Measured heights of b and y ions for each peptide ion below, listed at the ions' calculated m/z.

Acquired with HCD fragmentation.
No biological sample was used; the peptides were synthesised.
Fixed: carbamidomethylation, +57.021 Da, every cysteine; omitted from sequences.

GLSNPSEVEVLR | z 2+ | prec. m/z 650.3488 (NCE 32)
171.1128 24 b2
175.1190 10 y1
258.1448 9 b3
288.2030 6 y2
372.1878 5 b4
387.2714 5 y3
464.7585 48 y8²⁺
516.3140 10 y4
521.7800 3 y9²⁺
615.3824 15 y5
685.3151 1 b7
744.4250 12 y6
831.4570 19 y7
928.5098 100 y8
1042.5527 9 y9
1129.5848 11 y10

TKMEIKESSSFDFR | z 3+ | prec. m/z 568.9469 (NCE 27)
175.1190 11 y1
230.1499 23 b2
322.1874 45 y2
361.1904 5 b3
430.7310 8 b7²⁺
437.2143 7 y3
490.2330 5 b4
551.7618 13 y9²⁺
584.2827 7 y4
603.3171 5 b5
608.3038 25 y10²⁺
671.3148 8 y5
672.8251 11 y11²⁺
692.3267 29 b12²⁺
731.4120 7 b6
738.3454 100 y12²⁺
758.3468 6 y6
802.3929 5 y13²⁺
845.3788 16 y7
860.4546 4 b7
974.4214 14 y8

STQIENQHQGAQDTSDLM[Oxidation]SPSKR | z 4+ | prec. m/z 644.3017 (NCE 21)
189.0870 28 b2
317.1456 18 b3
417.7287 6 y7²⁺
430.2296 11 b4
460.8857 1 y12³⁺
487.2987 1 y4
518.7582 1 y9²⁺
533.7493 1 b9²⁺
546.2580 1 y15³⁺
559.2722 4 b5
569.2820 4 y10²⁺
574.3307 1 y5
591.9443 4 y16³⁺
597.7785 42 b11²⁺
626.7955 6 y11²⁺
634.6305 5 y17³⁺
661.8078 1 b12²⁺
672.6448 24 y18³⁺
673.3151 17 b6
690.8248 6 y12²⁺
715.6591 71 y19³⁺
719.3213 2 b13²⁺
726.3434 1 y13²⁺
753.3537 100 y20³⁺
754.8541 5 y14²⁺
796.0399 82 y21³⁺
801.3737 1 b7
818.8834 2 y15²⁺
870.8746 1 b16²⁺
887.4128 1 y16²⁺
1072.9849 1 y19²⁺

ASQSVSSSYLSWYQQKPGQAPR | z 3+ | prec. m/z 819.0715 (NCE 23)
159.0764 2 b2
175.1190 1 y1
272.1717 2 y2
287.1350 4 b3
374.1670 5 b4
473.2354 6 b5
560.2675 2 b6
586.8122 2 y10²⁺
625.3416 9 y6
647.2995 1 b7
679.8518 4 y11²⁺
723.3679 10 y12²⁺
753.4366 3 y7
779.9099 11 y13²⁺
861.4415 10 y14²⁺
904.9576 14 y15²⁺
948.4736 23 y16²⁺
991.9896 100 y17²⁺
992.9736 36 b18²⁺
1009.5538 2 y9
1010.4789 1 b10
1041.5238 24 y18²⁺
1085.0398 43 y19²⁺
1097.5110 2 b11
1141.0479 2 b21²⁺
1149.0691 4 y20²⁺
1445.7284 1 y12

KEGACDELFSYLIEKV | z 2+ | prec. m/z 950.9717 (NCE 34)
118.0863 8 y1
246.1812 100 y2
258.1448 38 b2
375.2238 56 y3
386.2034 14 b4
488.3079 26 y4
546.2341 8 b5
569.2477 14 b10²⁺
601.3920 17 y5
661.2610 23 b6
790.3036 18 b7
851.4873 15 y7
903.3876 28 b8
998.5557 12 y8
1050.4561 34 b9
1137.4882 34 b10
1300.5514 43 b11
1413.6355 34 b12
1526.7196 7 b13

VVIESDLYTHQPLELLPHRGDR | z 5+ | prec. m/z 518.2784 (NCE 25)
175.1190 12 y1
199.1441 38 b2
312.2282 9 b3
369.1937 66 y6²⁺
425.7357 14 y7²⁺
434.9141 4 y11³⁺
441.2708 11 b4
482.2778 44 y8²⁺
523.2866 20 y13³⁺
546.7991 81 y9²⁺
556.9691 56 y14³⁺
579.2955 5 b10²⁺
603.3411 15 y10²⁺
611.3236 100 y15³⁺
643.3248 50 b11²⁺
643.3297 50 b6
649.0182 20 y16³⁺
651.8675 39 y11²⁺
687.3606 10 y17³⁺
715.8968 12 y12²⁺
716.3713 73 y18³⁺
748.3932 11 b13²⁺
756.4138 6 b7
759.3854 41 y19³⁺
784.4262 6 y13²⁺
812.9145 4 b14²⁺

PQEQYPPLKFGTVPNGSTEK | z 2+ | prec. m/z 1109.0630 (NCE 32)
226.1186 48 b2
355.1612 45 b3
464.2351 7 y4
483.2198 58 b4
521.2566 8 y5
646.2831 42 b5
732.3522 100 y7
786.4250 18 y15²⁺
831.4207 7 y8
953.4727 6 b8
989.4898 18 y10
1081.5676 5 b9
1136.5582 15 y11
1474.7900 7 y14
1485.7737 13 b13
1571.8428 32 y15

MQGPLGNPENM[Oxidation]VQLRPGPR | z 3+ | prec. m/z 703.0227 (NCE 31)
165.1002 2 y3²⁺
175.1190 5 y1
260.1064 28 b2
317.1278 11 b3
412.2485 1 y7²⁺
426.2459 7 y4
527.2646 1 b5
535.3004 1 y9²⁺
584.2861 1 b6
592.3218 7 y10²⁺
656.8431 2 y11²⁺
705.3695 65 y12²⁺
762.3910 16 y13²⁺
790.9017 48 y14²⁺
847.4438 11 y15²⁺
895.9702 26 y16²⁺
924.4809 100 y17²⁺
988.5102 4 y18²⁺

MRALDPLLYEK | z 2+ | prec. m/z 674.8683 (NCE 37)
147.1128 23 y1
276.1554 11 y2
288.1489 3 b2
342.6785 6 b6²⁺
359.1860 2 b3
439.2187 17 y3
455.7626 3 b8²⁺
472.2701 3 b4
552.3028 6 y4
587.2970 100 b5
684.3497 12 b6
762.4396 11 y6
797.4338 38 b7
910.5179 28 b8
1073.5812 6 b9
1202.6238 5 b10

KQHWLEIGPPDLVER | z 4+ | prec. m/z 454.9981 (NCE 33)
175.1190 41 y1
202.1186 4 y3²⁺
257.1608 2 b2
258.6606 5 y4²⁺
290.6532 1 b4²⁺
304.1616 57 y2
347.1952 9 b5²⁺
364.7005 4 y6²⁺
394.2197 10 b3
403.2299 83 y3
411.7165 24 b6²⁺
413.2269 4 y7²⁺
468.2585 9 b7²⁺
496.7693 100 b8²⁺
498.2797 1 y9²⁺
516.3140 68 y4
545.2957 18 b9²⁺
548.2911 1 b14³⁺
580.2991 8 b4
593.8220 1 b10²⁺
619.3430 1 y11²⁺
631.3409 46 y5
651.3355 10 b11²⁺
693.3831 10 b5
728.3937 53 y6
822.4257 17 b6
882.4680 1 y8
935.5098 9 b7
992.5312 15 b8
1301.6637 1 b11

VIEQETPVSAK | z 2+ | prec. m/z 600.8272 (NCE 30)
147.1128 15 y1
213.1598 77 b2
218.1499 5 y2
251.1552 3 y5²⁺
305.1819 28 y3
342.2024 11 b3
404.2504 3 y4
430.2296 6 y8²⁺
470.2609 3 b4
494.7509 7 y9²⁺
501.3031 79 y5
551.2930 6 y10²⁺
599.3035 5 b5
602.3508 39 y6
700.3512 4 b6
731.3934 45 y7
859.4520 36 y8
988.4946 100 y9
1101.5786 6 y10

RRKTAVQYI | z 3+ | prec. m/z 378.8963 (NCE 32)
132.1019 22 y1
221.1559 1 b3²⁺
271.6797 1 b4²⁺
295.1652 7 y2
307.1983 4 b5²⁺
313.2095 3 b2
356.7325 19 b6²⁺
420.7617 100 b7²⁺
502.2934 14 b8²⁺
613.3893 1 b5
712.4576 4 b6
840.5162 4 b7

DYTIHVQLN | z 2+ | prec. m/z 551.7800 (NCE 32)
133.0608 100 y1
246.1448 30 y2
279.0975 23 b2
374.2034 4 y3
380.1452 13 b3
429.2112 3 b7²⁺
473.2718 2 y4
485.7533 1 b8²⁺
493.2293 2 b4
610.3307 12 y5
630.2882 32 b5
723.4148 6 y6
729.3566 33 b6
824.4625 24 y7
857.4152 56 b7
970.4993 13 b8